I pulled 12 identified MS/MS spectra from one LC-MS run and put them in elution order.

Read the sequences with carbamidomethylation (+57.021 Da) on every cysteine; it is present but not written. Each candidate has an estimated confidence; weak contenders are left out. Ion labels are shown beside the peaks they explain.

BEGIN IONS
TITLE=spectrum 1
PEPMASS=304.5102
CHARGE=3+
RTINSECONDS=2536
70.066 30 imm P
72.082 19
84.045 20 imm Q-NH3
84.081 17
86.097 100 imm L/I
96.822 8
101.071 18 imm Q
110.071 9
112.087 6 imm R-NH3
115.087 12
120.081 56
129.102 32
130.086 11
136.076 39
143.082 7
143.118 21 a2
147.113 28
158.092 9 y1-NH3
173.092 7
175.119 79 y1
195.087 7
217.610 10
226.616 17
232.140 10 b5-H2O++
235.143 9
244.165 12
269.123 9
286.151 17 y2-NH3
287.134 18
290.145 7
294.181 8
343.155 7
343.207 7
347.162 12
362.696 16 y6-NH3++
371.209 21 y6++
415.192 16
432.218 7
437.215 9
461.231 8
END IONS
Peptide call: GLRPGQQR (0.90)
Mods: none | Calculated monoisotopic mass: 910.5097 Da | Residues the ladder does not order: G1-L2, R3-Q7

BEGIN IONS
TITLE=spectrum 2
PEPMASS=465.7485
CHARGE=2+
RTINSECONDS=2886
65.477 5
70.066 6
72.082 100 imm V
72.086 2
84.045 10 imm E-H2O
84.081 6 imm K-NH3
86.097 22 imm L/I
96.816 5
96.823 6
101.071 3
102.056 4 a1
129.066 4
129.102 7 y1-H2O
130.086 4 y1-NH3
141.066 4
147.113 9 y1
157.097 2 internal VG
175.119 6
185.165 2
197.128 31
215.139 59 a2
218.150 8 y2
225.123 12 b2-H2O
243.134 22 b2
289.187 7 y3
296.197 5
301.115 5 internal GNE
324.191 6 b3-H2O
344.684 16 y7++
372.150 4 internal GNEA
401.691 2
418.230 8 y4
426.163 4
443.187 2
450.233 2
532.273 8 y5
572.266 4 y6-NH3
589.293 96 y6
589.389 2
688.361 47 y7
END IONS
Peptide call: ELVGNEAAK (0.99)
Mods: none | Calculated monoisotopic mass: 929.4818 Da | Residues the ladder does not order: E1-L2

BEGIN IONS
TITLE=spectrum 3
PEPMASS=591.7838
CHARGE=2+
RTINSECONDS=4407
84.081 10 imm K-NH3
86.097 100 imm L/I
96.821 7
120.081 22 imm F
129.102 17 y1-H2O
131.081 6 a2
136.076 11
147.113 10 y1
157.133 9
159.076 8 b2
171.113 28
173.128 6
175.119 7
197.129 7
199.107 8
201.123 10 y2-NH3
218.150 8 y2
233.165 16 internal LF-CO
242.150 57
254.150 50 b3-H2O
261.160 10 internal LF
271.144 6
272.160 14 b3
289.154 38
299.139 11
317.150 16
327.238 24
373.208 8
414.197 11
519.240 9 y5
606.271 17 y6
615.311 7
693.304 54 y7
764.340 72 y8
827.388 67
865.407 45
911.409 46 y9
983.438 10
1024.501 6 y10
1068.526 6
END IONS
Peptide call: GTLFASSGDEAK (0.99)
Mods: none | Calculated monoisotopic mass: 1181.5564 Da | Residues the ladder does not order: G1-T2, G8-E10
Likely interfering peptide: IGAIPDQNPEK (2+, m/z 591.31): 171.113 -> b2, 242.150 -> b3, 373.208 -> y3, 615.311 -> y5, 827.388 -> y7, 1068.526 -> y10

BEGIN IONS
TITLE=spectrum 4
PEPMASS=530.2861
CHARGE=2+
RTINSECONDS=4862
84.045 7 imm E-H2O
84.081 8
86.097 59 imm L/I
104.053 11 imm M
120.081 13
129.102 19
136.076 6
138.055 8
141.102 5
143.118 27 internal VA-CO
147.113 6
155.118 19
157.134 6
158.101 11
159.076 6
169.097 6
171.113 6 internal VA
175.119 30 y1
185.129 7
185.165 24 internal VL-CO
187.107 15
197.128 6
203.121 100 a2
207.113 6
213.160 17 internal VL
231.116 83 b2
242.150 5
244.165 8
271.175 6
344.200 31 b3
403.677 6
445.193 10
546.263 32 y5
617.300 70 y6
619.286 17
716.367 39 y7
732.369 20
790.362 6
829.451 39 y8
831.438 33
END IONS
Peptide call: MVLVAGANER (0.99)
Mods: none | Calculated monoisotopic mass: 1058.5543 Da | Residues the ladder does not order: M1-V2, G6-E9

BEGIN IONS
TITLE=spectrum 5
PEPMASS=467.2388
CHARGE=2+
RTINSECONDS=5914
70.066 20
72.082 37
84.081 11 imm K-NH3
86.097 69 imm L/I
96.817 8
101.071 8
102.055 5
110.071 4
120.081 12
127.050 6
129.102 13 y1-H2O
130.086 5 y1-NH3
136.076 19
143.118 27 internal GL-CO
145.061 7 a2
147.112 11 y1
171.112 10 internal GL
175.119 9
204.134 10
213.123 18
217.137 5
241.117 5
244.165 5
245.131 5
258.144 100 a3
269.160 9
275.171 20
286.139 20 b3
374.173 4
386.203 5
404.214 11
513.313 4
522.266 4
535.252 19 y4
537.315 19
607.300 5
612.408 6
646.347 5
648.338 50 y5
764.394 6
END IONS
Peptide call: DGLLDCLK (0.90)
Mods: only the fixed ones | Calculated monoisotopic mass: 932.4637 Da | Residues the ladder does not order: D1-L3, D5-L7

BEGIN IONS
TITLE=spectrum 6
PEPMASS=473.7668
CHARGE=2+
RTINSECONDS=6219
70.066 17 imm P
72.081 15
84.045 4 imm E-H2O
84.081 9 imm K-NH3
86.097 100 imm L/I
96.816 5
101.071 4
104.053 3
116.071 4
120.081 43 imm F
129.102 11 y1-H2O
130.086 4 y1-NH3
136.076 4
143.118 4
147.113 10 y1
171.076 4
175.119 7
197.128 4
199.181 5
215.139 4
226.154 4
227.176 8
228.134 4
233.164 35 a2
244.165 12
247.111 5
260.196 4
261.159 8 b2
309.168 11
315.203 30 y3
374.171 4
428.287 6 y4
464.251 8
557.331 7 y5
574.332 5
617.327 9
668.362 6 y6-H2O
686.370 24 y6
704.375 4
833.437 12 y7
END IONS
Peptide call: LFEELPAK (0.95); else LFEELAPK (0.05)
Mods: none | Calculated monoisotopic mass: 945.5171 Da | Residues the ladder does not order: P6-A7

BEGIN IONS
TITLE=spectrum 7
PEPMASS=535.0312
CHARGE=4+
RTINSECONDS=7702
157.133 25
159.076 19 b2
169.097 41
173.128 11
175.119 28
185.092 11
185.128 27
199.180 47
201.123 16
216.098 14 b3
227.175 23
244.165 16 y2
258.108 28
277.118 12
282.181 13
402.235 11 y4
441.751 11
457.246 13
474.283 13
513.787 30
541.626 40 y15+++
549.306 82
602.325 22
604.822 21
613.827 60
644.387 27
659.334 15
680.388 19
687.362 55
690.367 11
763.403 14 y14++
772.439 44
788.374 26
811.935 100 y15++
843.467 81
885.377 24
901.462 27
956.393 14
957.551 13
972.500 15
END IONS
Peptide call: SAGAEVPFIRPSELSGHSAPK (0.90)
Mods: none | Calculated monoisotopic mass: 2136.0964 Da | Residues the ladder does not order: S1-A2, A4-V6, F8-H17, S18-A19, P20-K21

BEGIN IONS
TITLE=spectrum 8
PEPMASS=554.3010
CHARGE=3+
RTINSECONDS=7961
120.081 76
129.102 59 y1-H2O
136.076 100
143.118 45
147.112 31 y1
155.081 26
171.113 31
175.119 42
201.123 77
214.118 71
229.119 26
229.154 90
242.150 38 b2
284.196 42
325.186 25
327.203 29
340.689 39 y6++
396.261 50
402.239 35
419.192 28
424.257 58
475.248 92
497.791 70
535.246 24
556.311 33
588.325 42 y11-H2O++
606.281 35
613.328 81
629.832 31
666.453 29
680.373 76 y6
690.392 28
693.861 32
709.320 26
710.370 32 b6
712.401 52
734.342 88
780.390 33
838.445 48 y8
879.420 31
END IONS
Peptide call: LQEPELLGTPADHLK (0.90)
Mods: none | Calculated monoisotopic mass: 1659.8832 Da | Residues the ladder does not order: L1-Q2, E3-L6, G8-T9, P10-L14

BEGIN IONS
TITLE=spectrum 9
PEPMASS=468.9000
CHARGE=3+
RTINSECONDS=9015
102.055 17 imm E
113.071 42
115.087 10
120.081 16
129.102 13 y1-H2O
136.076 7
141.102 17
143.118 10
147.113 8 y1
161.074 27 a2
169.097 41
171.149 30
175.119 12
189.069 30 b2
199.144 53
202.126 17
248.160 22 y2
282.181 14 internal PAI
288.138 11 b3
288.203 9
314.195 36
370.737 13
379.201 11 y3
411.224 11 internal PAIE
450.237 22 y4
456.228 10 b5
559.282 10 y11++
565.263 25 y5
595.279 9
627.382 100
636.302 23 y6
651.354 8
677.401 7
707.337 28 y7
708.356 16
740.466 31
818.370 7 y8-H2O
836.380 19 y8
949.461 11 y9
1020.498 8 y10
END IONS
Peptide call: GMVPAIEAADAMTK (0.99)
Mods: none | Calculated monoisotopic mass: 1403.6789 Da | Residues the ladder does not order: G1-M2

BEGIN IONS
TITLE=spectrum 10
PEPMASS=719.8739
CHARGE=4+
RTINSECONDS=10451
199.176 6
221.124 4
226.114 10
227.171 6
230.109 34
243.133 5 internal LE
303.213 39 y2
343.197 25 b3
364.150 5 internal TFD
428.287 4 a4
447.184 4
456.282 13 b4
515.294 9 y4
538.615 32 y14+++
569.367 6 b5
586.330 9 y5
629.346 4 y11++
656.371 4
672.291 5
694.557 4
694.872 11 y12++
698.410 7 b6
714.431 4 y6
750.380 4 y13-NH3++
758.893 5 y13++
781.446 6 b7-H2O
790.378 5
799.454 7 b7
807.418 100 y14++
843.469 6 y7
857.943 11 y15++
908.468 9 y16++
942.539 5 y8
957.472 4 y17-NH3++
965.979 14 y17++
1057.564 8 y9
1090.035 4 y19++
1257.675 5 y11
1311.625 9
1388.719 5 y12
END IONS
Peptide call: TQLILETFDTTPQMTVDVEKAPDKR (0.99)
Mods: none | Calculated monoisotopic mass: 2875.4637 Da | Residues the ladder does not order: T1-L3, T15-V16, P22-D23, K24-R25

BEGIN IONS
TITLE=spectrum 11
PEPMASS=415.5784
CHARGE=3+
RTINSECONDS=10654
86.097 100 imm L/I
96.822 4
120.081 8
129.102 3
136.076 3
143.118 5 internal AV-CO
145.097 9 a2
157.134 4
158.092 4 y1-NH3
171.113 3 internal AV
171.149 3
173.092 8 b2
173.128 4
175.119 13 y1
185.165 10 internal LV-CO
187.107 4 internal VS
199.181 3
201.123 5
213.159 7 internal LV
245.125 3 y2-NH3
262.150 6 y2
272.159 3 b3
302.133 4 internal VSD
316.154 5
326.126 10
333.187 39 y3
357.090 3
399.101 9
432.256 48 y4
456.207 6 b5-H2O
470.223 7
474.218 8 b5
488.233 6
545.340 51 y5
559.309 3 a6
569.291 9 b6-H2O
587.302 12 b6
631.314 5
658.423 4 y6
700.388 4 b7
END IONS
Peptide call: TAVSDLILVASR (0.99)
Mods: none | Calculated monoisotopic mass: 1243.7136 Da | Residues the ladder does not order: T1-A2, S4-D5

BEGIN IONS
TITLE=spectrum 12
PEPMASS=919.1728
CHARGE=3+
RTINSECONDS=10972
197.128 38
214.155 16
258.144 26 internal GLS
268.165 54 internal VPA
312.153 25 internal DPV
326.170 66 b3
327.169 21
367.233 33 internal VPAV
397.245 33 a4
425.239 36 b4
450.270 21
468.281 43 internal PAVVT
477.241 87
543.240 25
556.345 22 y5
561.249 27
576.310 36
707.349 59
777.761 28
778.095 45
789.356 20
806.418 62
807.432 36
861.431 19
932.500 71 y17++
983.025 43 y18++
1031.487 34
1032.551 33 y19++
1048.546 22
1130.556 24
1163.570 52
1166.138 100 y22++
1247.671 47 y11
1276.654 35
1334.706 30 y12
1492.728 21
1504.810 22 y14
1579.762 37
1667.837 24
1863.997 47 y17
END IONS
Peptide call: LDPVPAVVTPVYGLSPETIHNPNVVK (0.90)
Mods: none | Calculated monoisotopic mass: 2754.4956 Da | Residues the ladder does not order: L1-P3, P5-V7, P10-Y12, G13-L14, P16-N21, P22-K26

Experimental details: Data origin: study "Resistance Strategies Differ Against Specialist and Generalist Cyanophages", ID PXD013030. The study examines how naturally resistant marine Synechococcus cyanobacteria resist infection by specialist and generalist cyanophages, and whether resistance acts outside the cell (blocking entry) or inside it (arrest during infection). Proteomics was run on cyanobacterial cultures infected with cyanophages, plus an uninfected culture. Recorded for this sample: organism: Synechococcus; treatment: cyanophage infection. Peptides were produced with trypsin as the protease. Acquisition: HCD on Q Exactive.